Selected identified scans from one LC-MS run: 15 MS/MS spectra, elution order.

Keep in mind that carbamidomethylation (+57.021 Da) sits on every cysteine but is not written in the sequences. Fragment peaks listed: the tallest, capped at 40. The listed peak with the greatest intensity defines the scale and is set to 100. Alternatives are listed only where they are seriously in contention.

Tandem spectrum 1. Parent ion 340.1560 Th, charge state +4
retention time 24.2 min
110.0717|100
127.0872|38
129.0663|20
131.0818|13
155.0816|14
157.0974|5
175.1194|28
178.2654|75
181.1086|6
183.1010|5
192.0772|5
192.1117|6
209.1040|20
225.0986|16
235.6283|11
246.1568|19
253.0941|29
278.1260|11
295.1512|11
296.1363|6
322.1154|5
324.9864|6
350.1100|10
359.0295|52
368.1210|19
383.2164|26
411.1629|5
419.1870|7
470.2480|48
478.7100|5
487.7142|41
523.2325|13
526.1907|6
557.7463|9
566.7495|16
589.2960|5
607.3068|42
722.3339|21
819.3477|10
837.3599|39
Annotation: 110.0717: imm H, 127.0872: int GP-CO, 129.0663: b2, 155.0816: int GP, 175.1194: y1, 181.1086: int AH-CO, 192.1117: y3++, 209.1040: int AH, 225.0986: int HS, 235.6283: y4++, 246.1568: y2, 253.0941: int HD, 278.1260: int SAH-H2O, 295.1512: y5-H2O++, 296.1363: int SAH, 368.1210: int HDD, 383.2164: y3, 411.1629: int SAHD, 419.1870: y7++, 470.2480: y4, 478.7100: y8-H2O++, 487.7142: y8++, 523.2325: y9++, 557.7463: y10-H2O++, 566.7495: y10++, 589.2960: y5-H2O, 607.3068: y5, 722.3339: y6, 819.3477: y7-H2O, 837.3599: y7
Matches: {"AGPSAHDDHSHAR": "99%"}
Precursor error: +2.2 ppm; Cleavages seen: 11 of 12; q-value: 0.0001; Species: Rhizobium etli; Observed mass: 1356.595 Da

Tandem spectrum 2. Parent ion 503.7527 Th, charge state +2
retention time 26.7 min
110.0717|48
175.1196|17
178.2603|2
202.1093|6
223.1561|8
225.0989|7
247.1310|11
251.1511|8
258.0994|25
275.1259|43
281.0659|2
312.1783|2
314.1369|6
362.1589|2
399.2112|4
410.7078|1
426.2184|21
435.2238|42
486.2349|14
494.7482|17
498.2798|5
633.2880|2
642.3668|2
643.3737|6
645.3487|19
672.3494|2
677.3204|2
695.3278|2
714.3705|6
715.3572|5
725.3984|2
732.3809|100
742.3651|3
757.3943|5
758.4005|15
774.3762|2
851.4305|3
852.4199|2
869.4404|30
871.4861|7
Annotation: 110.0717: imm H, 175.1196: y1, 225.0989: int HS, 247.1310: a2, 275.1259: b2, 312.1783: y2, 362.1589: b3, 399.2112: y3, 426.2184: y7-H2O++, 435.2238: y7++, 494.7482: precursor-H2O++, 498.2798: y4, 645.3487: y5, 677.3204: b6-H2O, 695.3278: b6, 714.3705: y6-H2O, 715.3572: y6-NH3, 732.3809: y6, 851.4305: y7-H2O, 852.4199: y7-NH3, 869.4404: y7
Matches: {"HHSFVSHR": "99%"}
Precursor error: +1.5 ppm; Cleavages seen: 7 of 7; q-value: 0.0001; Species: Rhizobium etli; Observed mass: 1005.491 Da

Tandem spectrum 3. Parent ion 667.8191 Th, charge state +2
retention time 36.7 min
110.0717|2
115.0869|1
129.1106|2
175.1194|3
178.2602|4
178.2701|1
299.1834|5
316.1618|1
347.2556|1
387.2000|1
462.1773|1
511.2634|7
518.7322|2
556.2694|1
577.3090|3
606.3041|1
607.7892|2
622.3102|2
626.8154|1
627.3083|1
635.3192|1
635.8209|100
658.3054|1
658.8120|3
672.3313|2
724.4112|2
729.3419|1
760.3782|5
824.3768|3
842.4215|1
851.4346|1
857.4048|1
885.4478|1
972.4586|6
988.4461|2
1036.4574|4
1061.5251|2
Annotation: 115.0869: a2, 175.1194: y1, 299.1834: b3, 316.1618: y3-NH3, 511.2634: b5, 518.7322: y9++, 606.3041: y5, 635.8209: precursor-CH4SO++, 658.8120: precursor-H2O++, 729.3419: b7, 760.3782: y7-CH4SO, 824.3768: y7, 842.4215: b8, 972.4586: y9-CH4SO, 1036.4574: y9
Matches: {"AARPDAM(ox)ICTGR": "90%"}
Precursor error: +0.4 ppm; Cleavages seen: 5 of 11; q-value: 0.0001; Species: Rhizobium etli; Observed mass: 1333.624 Da

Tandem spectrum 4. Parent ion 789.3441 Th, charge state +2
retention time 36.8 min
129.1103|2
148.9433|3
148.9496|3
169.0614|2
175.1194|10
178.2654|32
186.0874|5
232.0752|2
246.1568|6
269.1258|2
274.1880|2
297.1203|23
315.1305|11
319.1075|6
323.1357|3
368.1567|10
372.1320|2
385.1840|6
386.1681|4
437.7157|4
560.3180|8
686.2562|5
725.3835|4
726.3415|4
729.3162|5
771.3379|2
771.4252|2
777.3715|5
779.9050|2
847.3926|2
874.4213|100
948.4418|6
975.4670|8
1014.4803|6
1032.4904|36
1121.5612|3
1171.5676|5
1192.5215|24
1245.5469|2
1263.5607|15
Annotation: 169.0614: b2-H2O, 175.1194: y1, 186.0874: int GQ, 232.0752: int AC, 246.1568: y2, 297.1203: b3-H2O, 315.1305: b3, 319.1075: int CGT, 368.1567: b4-H2O, 372.1320: int PGCG, 386.1681: b4, 437.7157: y9++, 560.3180: y6, 686.2562: b7-H2O, 777.3715: y8, 874.4213: y9, 975.4670: y10, 1014.4803: y11-H2O, 1032.4904: y11, 1192.5215: y12, 1245.5469: y13-H2O, 1263.5607: y13
Matches: {"EGQACGTPGCGGTVAR": "99%"}
Precursor error: +0.9 ppm; Cleavages seen: 9 of 15; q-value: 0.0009; Species: Rhizobium etli; Observed mass: 1576.674 Da

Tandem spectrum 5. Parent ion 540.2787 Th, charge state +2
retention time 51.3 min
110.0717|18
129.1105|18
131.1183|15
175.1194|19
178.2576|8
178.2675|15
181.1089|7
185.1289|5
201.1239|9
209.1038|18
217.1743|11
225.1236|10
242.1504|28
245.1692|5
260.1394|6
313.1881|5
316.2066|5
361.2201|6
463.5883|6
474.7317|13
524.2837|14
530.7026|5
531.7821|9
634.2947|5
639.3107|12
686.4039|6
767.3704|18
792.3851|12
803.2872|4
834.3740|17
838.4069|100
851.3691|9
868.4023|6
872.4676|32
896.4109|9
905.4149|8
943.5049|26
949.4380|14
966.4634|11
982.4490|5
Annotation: 175.1194: y1, 225.1236: b2-NH3, 242.1504: b2, 313.1881: b3, 361.2201: y3, 474.7317: y8-H2O++, 524.2837: y4, 639.3107: y5, 767.3704: y6, 838.4069: y7, 949.4380: y8-NH3, 966.4634: y8
Matches: {"IQAQDYSVR": "99%"}
Precursor error: +2.0 ppm; Cleavages seen: 7 of 8; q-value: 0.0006; Species: Rhizobium etli; Observed mass: 1078.543 Da

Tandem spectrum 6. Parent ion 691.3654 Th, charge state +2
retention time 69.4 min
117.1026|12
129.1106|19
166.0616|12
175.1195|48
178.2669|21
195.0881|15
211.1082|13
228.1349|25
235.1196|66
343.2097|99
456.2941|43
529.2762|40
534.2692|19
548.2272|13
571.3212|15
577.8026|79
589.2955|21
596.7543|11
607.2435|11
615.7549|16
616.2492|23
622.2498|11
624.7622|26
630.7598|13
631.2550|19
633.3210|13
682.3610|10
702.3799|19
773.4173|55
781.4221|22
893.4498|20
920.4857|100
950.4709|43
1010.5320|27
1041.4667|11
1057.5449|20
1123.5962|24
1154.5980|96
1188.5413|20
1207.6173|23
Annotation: 175.1195: y1, 211.1082: b2-NH3, 228.1349: b2, 235.1196: int PH, 529.2762: y9++, 577.8026: y10++, 589.2955: y5, 633.3210: y11-NH3++, 682.3610: precursor-H2O++, 702.3799: y6, 773.4173: y7, 920.4857: y8, 1057.5449: y9, 1154.5980: y10, 1207.6173: b11
Matches: {"VQPHFAISETPR": "99%"}
Precursor error: +0.9 ppm; Cleavages seen: 7 of 11; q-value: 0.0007; Species: Rhizobium etli; Observed mass: 1380.716 Da

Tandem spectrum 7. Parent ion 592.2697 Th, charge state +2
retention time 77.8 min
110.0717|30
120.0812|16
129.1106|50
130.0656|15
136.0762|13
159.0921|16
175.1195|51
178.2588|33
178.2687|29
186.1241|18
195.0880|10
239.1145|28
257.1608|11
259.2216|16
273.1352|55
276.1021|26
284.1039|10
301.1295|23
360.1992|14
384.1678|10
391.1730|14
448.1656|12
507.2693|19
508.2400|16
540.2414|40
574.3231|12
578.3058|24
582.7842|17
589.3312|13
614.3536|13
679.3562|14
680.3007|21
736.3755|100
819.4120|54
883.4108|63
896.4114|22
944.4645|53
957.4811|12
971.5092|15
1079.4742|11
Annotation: 120.0812: imm F, 159.0921: imm W, 175.1195: y1, 273.1352: a2, 284.1039: b2-NH3, 301.1295: b2, 360.1992: y4, 384.1678: b3-CH4SO, 448.1656: b3, 507.2693: y5, 578.3058: y6, 679.3562: y7, 736.3755: y8, 819.4120: y9-CH4SO, 883.4108: y9
Matches: {"NWM(ox)GTAFGGAR": "99%"}
Precursor error: +0.7 ppm; Cleavages seen: 7 of 10; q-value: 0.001; Observed mass: 1182.525 Da

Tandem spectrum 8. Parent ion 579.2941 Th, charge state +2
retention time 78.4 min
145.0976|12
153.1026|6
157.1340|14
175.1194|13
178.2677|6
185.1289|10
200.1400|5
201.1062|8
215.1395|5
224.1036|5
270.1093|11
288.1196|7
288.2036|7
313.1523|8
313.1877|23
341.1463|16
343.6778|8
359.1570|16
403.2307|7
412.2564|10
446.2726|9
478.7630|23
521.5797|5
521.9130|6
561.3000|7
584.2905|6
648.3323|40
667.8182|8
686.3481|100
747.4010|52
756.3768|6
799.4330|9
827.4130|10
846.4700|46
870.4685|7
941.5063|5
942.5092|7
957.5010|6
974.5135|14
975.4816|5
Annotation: 175.1194: y1, 270.1093: b3-H2O, 288.1196: b3, 341.1463: b4-H2O, 343.6778: y6++, 359.1570: b4, 403.2307: y3, 686.3481: y6, 799.4330: y7, 870.4685: y8, 941.5063: y9
Matches: {"ESAAIPADLDR": "99%"}
Precursor error: +1.1 ppm; Cleavages seen: 6 of 10; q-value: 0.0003; Species: Rhizobium etli; Observed mass: 1156.574 Da
Probable co-eluting peptide: ALQVVSDTVAR, 2+, precursor 579.83. Ions: 185.1289: b2, 313.1877: b3, 412.2564: b4, 446.2726: y4, 561.3000: y5, 648.3323: y6, 747.4010: y7, 846.4700: y8

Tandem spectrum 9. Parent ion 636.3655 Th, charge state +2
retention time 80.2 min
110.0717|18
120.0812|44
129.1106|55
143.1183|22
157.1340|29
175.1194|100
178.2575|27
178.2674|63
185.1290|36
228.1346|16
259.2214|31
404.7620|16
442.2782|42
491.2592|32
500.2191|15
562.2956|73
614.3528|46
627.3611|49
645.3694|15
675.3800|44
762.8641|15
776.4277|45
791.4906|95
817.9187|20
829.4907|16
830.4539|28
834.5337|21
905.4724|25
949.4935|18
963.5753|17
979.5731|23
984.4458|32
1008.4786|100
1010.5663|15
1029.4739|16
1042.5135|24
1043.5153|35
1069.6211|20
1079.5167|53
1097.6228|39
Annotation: 120.0812: imm F, 175.1194: y1, 404.7620: y7++, 442.2782: y4, 627.3611: precursor-H2O++, 791.4906: y7-NH3, 830.4539: b8, 979.5731: y9-NH3, 1069.6211: a11, 1097.6228: b11
Matches: {"AGFSTPLRPGLR": "90%"}
Precursor error: +1.4 ppm; Cleavages seen: 3 of 11; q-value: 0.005; Species: Rhizobium etli; Observed mass: 1270.716 Da

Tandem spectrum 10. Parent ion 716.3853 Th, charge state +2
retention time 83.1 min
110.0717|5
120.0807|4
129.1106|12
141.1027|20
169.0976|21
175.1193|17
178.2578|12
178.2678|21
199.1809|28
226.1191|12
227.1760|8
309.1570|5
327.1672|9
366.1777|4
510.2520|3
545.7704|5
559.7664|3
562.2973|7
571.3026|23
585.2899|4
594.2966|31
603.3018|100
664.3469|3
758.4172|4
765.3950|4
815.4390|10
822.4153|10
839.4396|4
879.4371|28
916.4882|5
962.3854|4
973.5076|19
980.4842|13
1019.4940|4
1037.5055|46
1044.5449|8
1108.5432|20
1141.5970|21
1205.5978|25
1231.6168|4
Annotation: 141.1027: int PA-CO, 169.0976: int PA, 175.1193: y1, 199.1809: a2, 226.1191: int PAG, 227.1760: b2, 327.1672: int PAGT, 510.2520: y10-H2O++, 545.7704: y11-H2O++, 571.3026: y12-CH4SO++, 594.2966: y12-H2O++, 603.3018: y12++, 664.3469: y5, 758.4172: y7-CH4SO, 765.3950: y6, 815.4390: y8-CH4SO, 822.4153: y7, 879.4371: y8, 916.4882: y9-CH4SO, 973.5076: y10-CH4SO, 980.4842: y9, 1019.4940: y10-H2O, 1037.5055: y10, 1044.5449: y11-CH4SO, 1108.5432: y11, 1141.5970: y12-CH4SO, 1205.5978: y12
Matches: {"LIPAGTGGTM(ox)TQIR": "99%"}
Precursor error: +0.6 ppm; Cleavages seen: 9 of 13; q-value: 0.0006; Species: Rhizobium etli; Observed mass: 1430.756 Da

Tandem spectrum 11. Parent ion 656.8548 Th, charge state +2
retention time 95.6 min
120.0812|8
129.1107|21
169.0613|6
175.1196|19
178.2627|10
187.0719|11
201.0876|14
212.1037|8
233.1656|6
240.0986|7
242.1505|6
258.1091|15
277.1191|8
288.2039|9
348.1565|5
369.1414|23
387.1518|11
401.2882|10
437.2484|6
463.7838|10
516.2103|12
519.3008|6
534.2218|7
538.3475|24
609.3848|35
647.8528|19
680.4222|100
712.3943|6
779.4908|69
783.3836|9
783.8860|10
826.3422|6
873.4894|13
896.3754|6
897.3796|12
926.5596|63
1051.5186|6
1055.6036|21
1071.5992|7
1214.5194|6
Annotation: 120.0812: imm F, 169.0613: b2-H2O, 175.1196: y1, 187.0719: b2, 201.0876: int AE, 240.0986: b3-H2O, 242.1505: int VAA, 258.1091: b3, 277.1191: int EF, 288.2039: y2, 348.1565: int AEF, 369.1414: b4-H2O, 387.1518: b4, 401.2882: y3, 463.7838: y8++, 516.2103: b5-H2O, 519.3008: y9-H2O++, 534.2218: b5, 538.3475: y4, 609.3848: y5, 647.8528: precursor-H2O++, 680.4222: y6, 779.4908: y7, 926.5596: y8, 1055.6036: y9
Matches: {"EGAEFVAAHIIR": "99%"}
Precursor error: +1.2 ppm; Cleavages seen: 10 of 11; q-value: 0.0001; Species: Rhizobium etli; Observed mass: 1311.695 Da

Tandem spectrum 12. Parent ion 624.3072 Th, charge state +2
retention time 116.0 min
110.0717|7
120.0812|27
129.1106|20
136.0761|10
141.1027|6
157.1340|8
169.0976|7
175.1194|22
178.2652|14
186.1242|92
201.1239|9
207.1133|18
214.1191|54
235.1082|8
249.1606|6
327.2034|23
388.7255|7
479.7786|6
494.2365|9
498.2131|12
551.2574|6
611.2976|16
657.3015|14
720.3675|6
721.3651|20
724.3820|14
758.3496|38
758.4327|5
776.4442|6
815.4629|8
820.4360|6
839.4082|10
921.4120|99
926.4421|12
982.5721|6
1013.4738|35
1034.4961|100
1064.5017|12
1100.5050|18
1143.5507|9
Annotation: 120.0812: imm F, 136.0761: imm Y, 175.1194: y1, 186.1242: a2, 214.1191: b2, 327.2034: b3, 494.2365: y4, 657.3015: y5, 758.3496: y6, 921.4120: y7, 1034.4961: y8
Matches: {"NVIYTYFGDR": "99%"}
Precursor error: +1.3 ppm; Cleavages seen: 6 of 9; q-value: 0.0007; Species: Rhizobium etli; Observed mass: 1246.600 Da
Probable co-eluting peptide: FSSSDLLCYR, 2+, precursor 624.29. Ions: 235.1082: b2, 498.2131: y3, 611.2976: y4, 724.3820: y5, 839.4082: y6, 926.4421: y7, 1013.4738: y8, 1100.5050: y9

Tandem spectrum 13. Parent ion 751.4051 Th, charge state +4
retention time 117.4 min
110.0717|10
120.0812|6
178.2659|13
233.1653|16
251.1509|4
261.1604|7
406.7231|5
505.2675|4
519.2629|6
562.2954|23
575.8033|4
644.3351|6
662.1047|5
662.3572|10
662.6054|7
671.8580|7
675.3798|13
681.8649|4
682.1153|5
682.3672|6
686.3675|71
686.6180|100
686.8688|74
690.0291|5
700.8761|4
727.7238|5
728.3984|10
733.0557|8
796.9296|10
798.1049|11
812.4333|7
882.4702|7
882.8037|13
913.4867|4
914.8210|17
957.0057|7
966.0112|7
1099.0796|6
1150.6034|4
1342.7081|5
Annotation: 110.0717: imm H, 120.0812: imm F, 233.1653: a2, 261.1604: b2, 406.7231: y8++, 562.2954: y6, 662.1047: y26++++, 662.3572: y20+++, 671.8580: y14++, 675.3798: y7, 686.3675: y27++++, 686.6180: y27++++ isotope, 686.8688: y27++++ 2nd isotope, 728.3984: y15++, 733.0557: y22+++, 796.9296: y16++, 812.4333: y8, 882.4702: y26+++, 882.8037: y26+++ isotope, 913.4867: y9, 914.8210: y27+++, 1099.0796: y22++, 1342.7081: y14
Matches: {"FLPPITHPDAAHLHLTGTGLTHLGSAATR": "90%"}
Precursor error: +0.9 ppm; Cleavages seen: 11 of 28; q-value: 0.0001; Species: Rhizobium etli; Observed mass: 3001.591 Da

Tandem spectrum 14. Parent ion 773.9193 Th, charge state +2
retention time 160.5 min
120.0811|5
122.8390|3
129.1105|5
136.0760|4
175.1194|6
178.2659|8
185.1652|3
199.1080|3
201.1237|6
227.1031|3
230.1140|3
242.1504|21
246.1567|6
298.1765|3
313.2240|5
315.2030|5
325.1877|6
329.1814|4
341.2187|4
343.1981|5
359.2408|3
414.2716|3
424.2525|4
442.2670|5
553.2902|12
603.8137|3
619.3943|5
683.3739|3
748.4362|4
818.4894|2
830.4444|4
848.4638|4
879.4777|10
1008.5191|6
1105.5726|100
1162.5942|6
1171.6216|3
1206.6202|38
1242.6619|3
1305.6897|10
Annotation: 120.0811: imm F, 175.1194: y1, 199.1080: int TP, 201.1237: int VT, 227.1031: int PE, 242.1504: b3, 298.1765: int VTP, 313.2240: a4, 341.2187: b4, 359.2408: y3, 414.2716: a5, 424.2525: b5-H2O, 442.2670: b5, 553.2902: y9++, 603.8137: y10++, 619.3943: y5, 748.4362: y6, 879.4777: y7, 1008.5191: y8, 1105.5726: y9, 1206.6202: y10, 1305.6897: y11
Matches: {"AGIVTPEMEFIAIR": "99%"}
Precursor error: +1.0 ppm; Cleavages seen: 9 of 13; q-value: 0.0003; Species: Rhizobium etli; Observed mass: 1545.824 Da

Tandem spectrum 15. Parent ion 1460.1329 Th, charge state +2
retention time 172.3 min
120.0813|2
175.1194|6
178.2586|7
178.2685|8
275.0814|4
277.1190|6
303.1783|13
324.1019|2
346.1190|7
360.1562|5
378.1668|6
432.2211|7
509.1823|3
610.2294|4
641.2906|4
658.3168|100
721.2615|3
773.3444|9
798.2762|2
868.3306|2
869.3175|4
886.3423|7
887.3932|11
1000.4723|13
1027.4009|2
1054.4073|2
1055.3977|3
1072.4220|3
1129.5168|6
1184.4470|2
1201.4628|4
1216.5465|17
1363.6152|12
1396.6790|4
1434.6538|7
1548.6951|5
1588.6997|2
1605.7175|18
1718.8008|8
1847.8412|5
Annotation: 120.0813: imm F, 175.1194: y1, 275.0814: int CN, 277.1190: b2, 303.1783: y2, 324.1019: int YC, 346.1190: int CNA, 360.1562: b3-H2O, 378.1668: b3, 432.2211: y3, 509.1823: int YCNA, 641.2906: y5-NH3, 658.3168: y5, 773.3444: y6, 798.2762: b6-NH3, 868.3306: b7-H2O, 869.3175: b7-NH3, 886.3423: b7, 887.3932: y7, 1000.4723: y8, 1054.4073: b8-H2O, 1055.3977: b8-NH3, 1072.4220: b8, 1129.5168: y9, 1184.4470: b9-NH3, 1201.4628: b9, 1216.5465: y10, 1363.6152: y11, 1434.6538: y12, 1548.6951: y13, 1588.6997: y14-NH3, 1605.7175: y14, 1718.8008: y15, 1847.8412: y16
Matches: {"FETYCNAWELGNAFSELNDPEEQR": "99%"}
Precursor error: +2.0 ppm; Cleavages seen: 18 of 23; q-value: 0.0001; Species: Rhizobium etli; Observed mass: 2918.251 Da

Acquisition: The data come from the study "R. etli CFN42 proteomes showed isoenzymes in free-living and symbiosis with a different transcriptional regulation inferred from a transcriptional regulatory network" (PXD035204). The sample under study is from Rhizobium etli CFN 42. The sample: strain: CFN42; material: free-living cells; setting: free-living culture; time: 6 h growth; medium: minimal medium with ammonium chloride and succinate. The peptides come from proteins digested with trypsin. Instrument used: LTQ. Fragmentation used: HCD.